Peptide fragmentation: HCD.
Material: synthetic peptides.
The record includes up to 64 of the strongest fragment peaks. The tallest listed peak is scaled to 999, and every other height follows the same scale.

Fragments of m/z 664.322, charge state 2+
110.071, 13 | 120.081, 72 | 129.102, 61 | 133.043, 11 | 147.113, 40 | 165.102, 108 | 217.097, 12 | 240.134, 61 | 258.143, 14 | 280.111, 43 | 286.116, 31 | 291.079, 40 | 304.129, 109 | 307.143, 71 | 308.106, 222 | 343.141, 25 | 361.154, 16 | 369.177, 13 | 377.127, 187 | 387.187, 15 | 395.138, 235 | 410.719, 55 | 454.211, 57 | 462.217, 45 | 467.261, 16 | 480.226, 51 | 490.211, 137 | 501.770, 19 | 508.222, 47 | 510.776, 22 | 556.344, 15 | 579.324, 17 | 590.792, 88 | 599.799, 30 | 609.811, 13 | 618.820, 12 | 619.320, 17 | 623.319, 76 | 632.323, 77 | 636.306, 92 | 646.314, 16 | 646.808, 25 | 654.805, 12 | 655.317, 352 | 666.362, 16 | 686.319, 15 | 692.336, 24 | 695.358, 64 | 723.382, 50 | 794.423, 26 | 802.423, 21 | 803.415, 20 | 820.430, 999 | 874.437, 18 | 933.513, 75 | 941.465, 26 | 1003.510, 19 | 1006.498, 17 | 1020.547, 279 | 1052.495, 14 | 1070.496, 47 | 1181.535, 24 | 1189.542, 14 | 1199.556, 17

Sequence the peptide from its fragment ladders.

The precursor ion at m/z 664.322 carries charge 2+, so its neutral mass is 1326.629 Da.

For the y series, read from the C-terminus and start from water plus a proton (19.018):
y1 147.113: +128.095 = K
y ion 579.324: +432.211 = a gap that this step does not resolve
y ion 666.362: +87.038 = S
y ion 723.382: +57.020 = G
y ion 820.430: +97.048 = P
y ion 933.513: +113.083 = L/I
y ion 1020.547: +87.034 = S
From the last y ion up to MH+: 307.09 = maybe C(+57.02) + F; order not shown

b series, reading in from the N-terminus, initial value a proton (1.007):
b2 308.106: +307.099 = maybe C(+57.02) + F; order not shown
b3 395.138: +87.032 = S
b4 508.222: +113.084 = L/I
b ion 1052.495: +544.273 = a gap that this step does not resolve
b ion 1181.535: +129.040 = E
Final b -> MH+ less water: 128.09 = K

Given the precursor mass, the b ion at 1052.495 and the y ion at 579.324 break bonds that are 303.17 apart: maybe F + R; order not shown

So far the sequence reads <307.099>SLPGS<303.17>EK, with masses in place of the unread parts. Any L could be I.

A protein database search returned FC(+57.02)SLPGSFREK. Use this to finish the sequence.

307.099 Da is FC(+57.02), whose residues add up to 307.099.
303.17 Da is FR, whose residues add up to 303.170.
Its calculated mass is 1326.639 Da, and the precursor gives 1326.629.

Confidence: highly likely
Labelled peaks: {"F immonium": 120.081, "y1-H2O": 129.102, "C(cam) immonium": 133.043, "y1": 147.113, "y2-H2O": 258.143, "a2": 280.111, "b2": 308.106, "internal-C(+57.02)SL-H2O": 343.141, "internal-C(+57.02)SL": 361.154, "b3-H2O": 377.127, "b3": 395.138, "y7++": 410.719, "y8++": 467.261, "a4": 480.226, "b4-H2O": 490.211, "y9-H2O++": 501.770, "b4": 508.222, "y9++": 510.776, "y4": 579.324, "y10++": 590.792, "p-H2O++": 655.317, "y5": 666.362, "y6": 723.382, "y7-H2O": 802.423, "y7": 820.430, "y8": 933.513, "y9": 1020.547, "b9": 1052.495, "b10": 1181.535}